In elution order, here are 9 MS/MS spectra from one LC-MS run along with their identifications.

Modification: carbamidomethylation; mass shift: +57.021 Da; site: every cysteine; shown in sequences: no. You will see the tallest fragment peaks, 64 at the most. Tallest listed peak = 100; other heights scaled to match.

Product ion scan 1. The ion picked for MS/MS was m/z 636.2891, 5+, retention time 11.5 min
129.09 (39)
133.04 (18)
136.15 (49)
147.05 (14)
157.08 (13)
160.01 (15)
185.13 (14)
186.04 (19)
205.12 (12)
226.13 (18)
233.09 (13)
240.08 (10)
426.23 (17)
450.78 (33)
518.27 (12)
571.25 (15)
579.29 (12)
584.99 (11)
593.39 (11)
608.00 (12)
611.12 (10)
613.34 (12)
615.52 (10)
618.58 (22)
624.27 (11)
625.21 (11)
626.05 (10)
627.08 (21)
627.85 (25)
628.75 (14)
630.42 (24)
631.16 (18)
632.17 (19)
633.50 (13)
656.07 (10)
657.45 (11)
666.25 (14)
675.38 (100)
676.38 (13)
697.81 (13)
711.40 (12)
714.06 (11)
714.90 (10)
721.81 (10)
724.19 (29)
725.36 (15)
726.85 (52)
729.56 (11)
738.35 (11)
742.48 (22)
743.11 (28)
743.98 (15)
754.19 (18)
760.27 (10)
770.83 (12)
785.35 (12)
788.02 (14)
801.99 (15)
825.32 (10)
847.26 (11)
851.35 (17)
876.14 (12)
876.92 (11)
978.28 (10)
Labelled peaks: 129.09 (y1-H2O); 136.15 (Y immonium); 147.05 (y1); 205.12 (a2); 233.09 (b2); 571.25 (y5-NH3); 675.38 (y11++); 714.06 (b13++); 978.28 (b9)
What it could be:
* MTADKDTQSPSTYCQNPQYHVHQQNAK (confidence 0.90)
Modifications: only the fixed ones
Theoretical neutral mass: 3176.4040 Da
Explained intensity: 23%
Stretches of unproven order: M1-T2, A3-S9, P10-Y13, C14-N16, P17-A26

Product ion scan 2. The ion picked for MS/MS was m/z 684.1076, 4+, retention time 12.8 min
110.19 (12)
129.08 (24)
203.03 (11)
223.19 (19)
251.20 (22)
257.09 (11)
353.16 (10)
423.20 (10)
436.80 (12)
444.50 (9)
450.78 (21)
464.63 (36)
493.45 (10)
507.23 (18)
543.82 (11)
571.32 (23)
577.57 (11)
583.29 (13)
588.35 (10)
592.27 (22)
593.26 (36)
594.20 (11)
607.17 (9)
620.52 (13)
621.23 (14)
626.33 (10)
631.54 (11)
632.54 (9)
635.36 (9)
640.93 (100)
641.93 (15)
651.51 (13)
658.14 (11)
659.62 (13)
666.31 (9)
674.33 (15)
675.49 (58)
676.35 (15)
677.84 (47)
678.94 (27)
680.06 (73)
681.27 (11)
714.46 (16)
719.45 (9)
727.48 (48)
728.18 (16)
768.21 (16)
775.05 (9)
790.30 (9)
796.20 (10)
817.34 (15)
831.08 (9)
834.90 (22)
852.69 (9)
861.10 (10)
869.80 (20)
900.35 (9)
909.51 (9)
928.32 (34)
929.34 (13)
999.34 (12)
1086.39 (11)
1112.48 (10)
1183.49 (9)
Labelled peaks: 223.19 (a2); 251.20 (b2); 450.78 (b7++); 507.23 (b4); 571.32 (b9++); 592.27 (y11++); 593.26 (y5); 594.20 (y5 13C); 635.36 (b5); 640.93 (y12++); 677.84 (b11++); 727.48 (b12++); 817.34 (y7); 861.10 (y16++); 900.35 (b7); 1086.39 (y10); 1183.49 (y11)
What it could be:
* HLQQQQHLQVNVPPPTAHSPHSPR (confidence 0.99)
Modifications: none
Theoretical neutral mass: 2732.4008 Da
Explained intensity: 37%
Stretches of unproven order: H1-L2, Q6-H7, V10-N11, P15-A17, H18-S19, P20-R24

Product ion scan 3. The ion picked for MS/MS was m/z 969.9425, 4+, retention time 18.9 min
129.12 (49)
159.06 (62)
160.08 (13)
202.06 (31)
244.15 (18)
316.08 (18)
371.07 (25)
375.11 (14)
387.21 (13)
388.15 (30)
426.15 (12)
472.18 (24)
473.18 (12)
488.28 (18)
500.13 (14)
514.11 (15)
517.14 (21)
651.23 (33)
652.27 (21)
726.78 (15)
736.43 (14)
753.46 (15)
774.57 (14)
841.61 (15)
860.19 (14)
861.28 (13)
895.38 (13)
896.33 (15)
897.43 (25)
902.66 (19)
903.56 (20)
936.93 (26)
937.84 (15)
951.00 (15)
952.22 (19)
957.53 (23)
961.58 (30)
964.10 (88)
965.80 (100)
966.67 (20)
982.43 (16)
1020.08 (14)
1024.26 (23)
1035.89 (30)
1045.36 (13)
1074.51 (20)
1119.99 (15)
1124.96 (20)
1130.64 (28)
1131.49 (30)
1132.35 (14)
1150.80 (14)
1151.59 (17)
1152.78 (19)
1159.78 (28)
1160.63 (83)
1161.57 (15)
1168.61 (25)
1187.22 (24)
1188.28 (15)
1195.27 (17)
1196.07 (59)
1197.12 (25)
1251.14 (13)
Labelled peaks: 375.11 (b3); 387.21 (b7++); 488.28 (b4); 965.80 (precursor-H2O++++); 1045.36 (y18++); 1152.78 (b22-H2O++); 1196.07 (b23-H2O++)
What it could be:
* KFVLGEVTADHNSDSSTPANHNSNTNANMNEEYLR (confidence 0.90)
Modifications: none
Theoretical neutral mass: 3875.7405 Da
Explained intensity: 15%
Protein: LD26477p (Vostok, Q7K4R2)
Protein positions: 115-149
Stretches of unproven order: K1-V3, G5-V7, T8-T17, P18-R35

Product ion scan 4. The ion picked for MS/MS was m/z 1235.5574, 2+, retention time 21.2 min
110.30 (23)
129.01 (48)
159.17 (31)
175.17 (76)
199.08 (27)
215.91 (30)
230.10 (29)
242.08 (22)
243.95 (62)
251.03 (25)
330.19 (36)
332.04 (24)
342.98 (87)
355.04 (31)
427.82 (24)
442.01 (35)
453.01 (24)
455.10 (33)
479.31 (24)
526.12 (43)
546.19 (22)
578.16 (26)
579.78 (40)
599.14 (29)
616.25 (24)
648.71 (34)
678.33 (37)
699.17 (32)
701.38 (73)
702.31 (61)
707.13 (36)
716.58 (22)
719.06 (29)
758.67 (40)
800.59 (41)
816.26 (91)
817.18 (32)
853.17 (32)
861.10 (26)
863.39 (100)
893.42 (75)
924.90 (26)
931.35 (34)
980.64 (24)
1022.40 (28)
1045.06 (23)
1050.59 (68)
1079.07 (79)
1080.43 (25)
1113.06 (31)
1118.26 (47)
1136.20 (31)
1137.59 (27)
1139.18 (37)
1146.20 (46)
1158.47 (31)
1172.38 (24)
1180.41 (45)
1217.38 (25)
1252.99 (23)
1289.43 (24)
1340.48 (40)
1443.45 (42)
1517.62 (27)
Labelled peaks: 175.17 (y1); 242.08 (b2); 599.14 (b5-H2O); 701.38 (y5); 816.26 (y6); 817.18 (y6 13C); 861.10 (b7); 931.35 (y7); 1050.59 (y16++)
What it could be:
* LKEFVEDYDDERDDSLYYR (confidence 0.90)
Modifications: none
Theoretical neutral mass: 2469.0972 Da
Explained intensity: 18%
Protein: BcDNA.LD23634 (BcDNA.LD23634, Q9V3Y5)
Protein positions: 495-513
Stretches of unproven order: L1-K2, F4-D7, Y8-R12, S15-Y18

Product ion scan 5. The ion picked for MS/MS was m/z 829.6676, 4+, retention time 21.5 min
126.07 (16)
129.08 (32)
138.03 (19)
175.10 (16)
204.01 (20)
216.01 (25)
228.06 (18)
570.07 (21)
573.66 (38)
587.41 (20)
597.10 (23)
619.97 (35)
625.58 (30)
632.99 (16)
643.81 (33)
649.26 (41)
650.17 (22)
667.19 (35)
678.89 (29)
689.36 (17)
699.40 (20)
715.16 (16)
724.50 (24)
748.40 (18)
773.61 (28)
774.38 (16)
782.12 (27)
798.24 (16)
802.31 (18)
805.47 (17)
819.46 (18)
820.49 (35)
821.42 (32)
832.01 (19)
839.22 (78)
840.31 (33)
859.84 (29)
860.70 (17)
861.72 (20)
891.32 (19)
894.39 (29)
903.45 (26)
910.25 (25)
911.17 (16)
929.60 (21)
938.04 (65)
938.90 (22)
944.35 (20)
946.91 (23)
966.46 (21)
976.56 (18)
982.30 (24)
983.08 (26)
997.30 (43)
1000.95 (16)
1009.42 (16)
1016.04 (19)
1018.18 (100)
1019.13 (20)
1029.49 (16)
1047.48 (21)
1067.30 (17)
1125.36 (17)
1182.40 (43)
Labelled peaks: 175.10 (y1); 573.66 (b17+++); 667.19 (y5); 724.50 (b14++); 782.12 (y6); 839.22 (y7); 840.31 (y7 13C); 859.84 (b17++); 894.39 (b18-H2O++); 903.45 (b18++); 910.25 (y8); 911.17 (y8 13C); 938.04 (b19-H2O++); 946.91 (b19++); 982.30 (b20++); 997.30 (y9); 1018.18 (b21++); 1125.36 (y11); 1182.40 (y12)
What it could be:
* ITVKPLRPPTAADSVDGSSAAVGGASAGDSFEER (confidence 0.90)
Modifications: none
Theoretical neutral mass: 3314.6379 Da
Explained intensity: 41%
Protein: Protein wings apart-like (wapl, Q9W517)
Protein positions: 398-431
Stretches of unproven order: I1-S14, V15-G17, G24-A25, S30-E33

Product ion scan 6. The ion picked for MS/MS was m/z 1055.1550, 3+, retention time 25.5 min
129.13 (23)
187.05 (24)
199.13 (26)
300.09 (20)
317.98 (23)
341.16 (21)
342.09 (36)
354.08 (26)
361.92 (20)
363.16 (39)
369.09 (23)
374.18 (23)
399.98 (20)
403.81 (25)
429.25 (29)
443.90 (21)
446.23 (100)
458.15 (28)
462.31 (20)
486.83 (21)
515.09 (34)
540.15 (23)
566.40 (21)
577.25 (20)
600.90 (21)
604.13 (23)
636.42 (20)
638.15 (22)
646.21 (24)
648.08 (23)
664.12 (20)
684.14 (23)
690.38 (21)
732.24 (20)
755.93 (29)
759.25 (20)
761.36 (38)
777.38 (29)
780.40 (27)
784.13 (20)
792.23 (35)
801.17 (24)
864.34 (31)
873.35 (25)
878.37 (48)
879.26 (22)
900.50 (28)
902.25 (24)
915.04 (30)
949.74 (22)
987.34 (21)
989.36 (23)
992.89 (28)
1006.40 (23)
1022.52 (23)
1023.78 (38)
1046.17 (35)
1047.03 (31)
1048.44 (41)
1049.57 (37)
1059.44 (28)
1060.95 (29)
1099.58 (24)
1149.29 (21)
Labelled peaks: 129.13 (y1-H2O); 363.16 (y3); 462.31 (y4); 577.25 (y5); 604.13 (b7-H2O); 690.38 (y6); 777.38 (y7); 792.23 (b9); 878.37 (y8); 879.26 (y8 13C); 949.74 (y20++); 992.89 (y21++); 1048.44 (y10)
What it could be:
* SGGFSADGIGSSGVSSSSGASSANTGITSIDVDTK (confidence 0.90)
Modifications: none
Theoretical neutral mass: 3162.4437 Da
Explained intensity: 21%
Stretches of unproven order: S1-I9, G10-V14, S16-T25, G26-I27, D33-K35

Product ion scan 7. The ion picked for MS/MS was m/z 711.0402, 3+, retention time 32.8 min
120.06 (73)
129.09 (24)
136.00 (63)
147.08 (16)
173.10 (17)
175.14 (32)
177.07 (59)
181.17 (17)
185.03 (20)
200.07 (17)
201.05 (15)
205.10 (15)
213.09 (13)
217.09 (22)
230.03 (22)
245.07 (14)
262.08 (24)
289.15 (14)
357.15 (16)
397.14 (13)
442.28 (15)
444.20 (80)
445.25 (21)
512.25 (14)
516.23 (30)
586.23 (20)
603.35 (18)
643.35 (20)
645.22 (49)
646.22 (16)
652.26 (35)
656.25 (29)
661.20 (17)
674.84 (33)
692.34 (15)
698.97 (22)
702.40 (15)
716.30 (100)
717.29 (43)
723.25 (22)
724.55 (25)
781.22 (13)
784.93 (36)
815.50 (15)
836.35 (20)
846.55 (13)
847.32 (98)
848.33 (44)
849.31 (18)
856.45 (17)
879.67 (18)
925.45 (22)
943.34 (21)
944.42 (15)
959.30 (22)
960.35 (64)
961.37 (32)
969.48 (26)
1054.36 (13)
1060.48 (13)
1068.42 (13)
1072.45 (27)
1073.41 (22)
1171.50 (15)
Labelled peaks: 175.14 (y1); 289.15 (y2); 442.28 (b5); 516.23 (y4); 586.23 (b12++); 645.22 (y5); 646.22 (y5 13C); 716.30 (y6); 717.29 (y6 13C); 836.35 (y15-H2O++); 847.32 (y7); 848.33 (y7 13C); 856.45 (b17-H2O++); 943.34 (y8-NH3); 944.42 (y8-NH3 13C); 959.30 (b10); 960.35 (y8); 961.37 (y8 13C); 1072.45 (b11); 1073.41 (b11 13C); 1171.50 (b12)
What it could be:
* TGLGLMQNSGLVIMAENINR (confidence 0.99)
Modifications: none
Theoretical neutral mass: 2130.0925 Da
Explained intensity: 41%
Protein: DNA-directed RNA polymerase I subunit RPA2 (Polr1B, P20028)
Protein positions: 443-462
Stretches of unproven order: T1-L5, M6-G10, N17-I18

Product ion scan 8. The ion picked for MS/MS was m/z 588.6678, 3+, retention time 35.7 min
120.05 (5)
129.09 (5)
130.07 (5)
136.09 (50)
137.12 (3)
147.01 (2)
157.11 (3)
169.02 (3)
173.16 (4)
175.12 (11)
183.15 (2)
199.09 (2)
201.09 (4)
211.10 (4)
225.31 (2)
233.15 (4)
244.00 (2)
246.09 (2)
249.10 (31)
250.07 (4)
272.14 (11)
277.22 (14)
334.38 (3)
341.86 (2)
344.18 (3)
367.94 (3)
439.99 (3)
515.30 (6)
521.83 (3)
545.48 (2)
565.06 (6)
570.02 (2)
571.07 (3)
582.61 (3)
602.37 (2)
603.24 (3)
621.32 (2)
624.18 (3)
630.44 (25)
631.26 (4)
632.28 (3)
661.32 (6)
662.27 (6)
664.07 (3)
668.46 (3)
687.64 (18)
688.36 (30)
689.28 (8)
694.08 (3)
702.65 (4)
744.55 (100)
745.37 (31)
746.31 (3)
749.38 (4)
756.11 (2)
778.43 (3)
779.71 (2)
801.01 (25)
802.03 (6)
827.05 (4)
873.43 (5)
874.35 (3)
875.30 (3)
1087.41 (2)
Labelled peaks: 120.05 (F immonium); 136.09 (Y immonium); 157.11 (y1-H2O); 175.12 (y1); 249.10 (a2); 277.22 (b2); 515.30 (y8++); 565.06 (y9++); 630.44 (y10++); 661.32 (y5); 688.36 (y11++); 744.55 (y12++); 801.01 (y13++)
What it could be:
* YLLDMVRPDFLLLR (confidence 0.99)
Modifications: none
Theoretical neutral mass: 1762.9804 Da
Explained intensity: 59%
Protein: Shattered (shtd, Q9VXV3)
Protein positions: 1467-1480
Stretches of unproven order: R7-D9, F10-L13

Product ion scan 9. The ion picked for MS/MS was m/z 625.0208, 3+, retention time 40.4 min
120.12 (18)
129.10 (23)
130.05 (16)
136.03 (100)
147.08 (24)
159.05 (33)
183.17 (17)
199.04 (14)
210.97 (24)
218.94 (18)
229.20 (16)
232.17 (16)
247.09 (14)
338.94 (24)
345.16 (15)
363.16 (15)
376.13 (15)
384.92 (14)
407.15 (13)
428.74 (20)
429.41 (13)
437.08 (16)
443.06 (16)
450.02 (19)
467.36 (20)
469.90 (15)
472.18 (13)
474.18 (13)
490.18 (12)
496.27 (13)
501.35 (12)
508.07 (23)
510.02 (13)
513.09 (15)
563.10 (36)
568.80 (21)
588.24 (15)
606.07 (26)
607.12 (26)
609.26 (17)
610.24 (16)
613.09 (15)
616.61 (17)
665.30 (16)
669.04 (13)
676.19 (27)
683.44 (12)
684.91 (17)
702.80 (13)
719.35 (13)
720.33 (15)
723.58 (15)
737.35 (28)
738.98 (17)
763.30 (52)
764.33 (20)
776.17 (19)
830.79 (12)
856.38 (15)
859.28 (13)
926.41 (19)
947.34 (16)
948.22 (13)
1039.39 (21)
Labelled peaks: 136.03 (Y immonium); 147.08 (y1); 159.05 (W immonium); 338.94 (b3); 363.16 (y3); 450.02 (y4); 474.18 (b8++); 508.07 (b4-NH3); 563.10 (y5); 568.80 (y10++); 607.12 (b5-NH3); 676.19 (y6); 737.35 (b6); 763.30 (y7); 764.33 (y7 13C); 926.41 (y8); 947.34 (b8); 1039.39 (y9)
What it could be:
* QPLWVLPLYSLLSSEK (confidence 0.99)
Modifications: none
Theoretical neutral mass: 1872.0397 Da
Explained intensity: 42%
Protein: Probable ATP-dependent RNA helicase kurz (kz, O46072)
Protein positions: 615-630
Stretches of unproven order: Q1-L3, W4-L6, S14-E15

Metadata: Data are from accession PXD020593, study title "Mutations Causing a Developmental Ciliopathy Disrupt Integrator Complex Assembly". The study covers Drosophila melanogaster and Homo sapiens. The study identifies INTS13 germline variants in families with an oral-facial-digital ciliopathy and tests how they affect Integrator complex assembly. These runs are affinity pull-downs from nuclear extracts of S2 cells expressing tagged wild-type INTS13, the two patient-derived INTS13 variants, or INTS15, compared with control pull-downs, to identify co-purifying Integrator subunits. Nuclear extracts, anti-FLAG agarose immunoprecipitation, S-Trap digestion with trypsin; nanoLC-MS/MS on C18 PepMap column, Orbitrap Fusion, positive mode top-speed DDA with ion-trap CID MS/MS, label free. The peptides come from proteins digested with trypsin. Spectra from Orbitrap Fusion. Expect fragment mass errors of up to 0.5 m/z.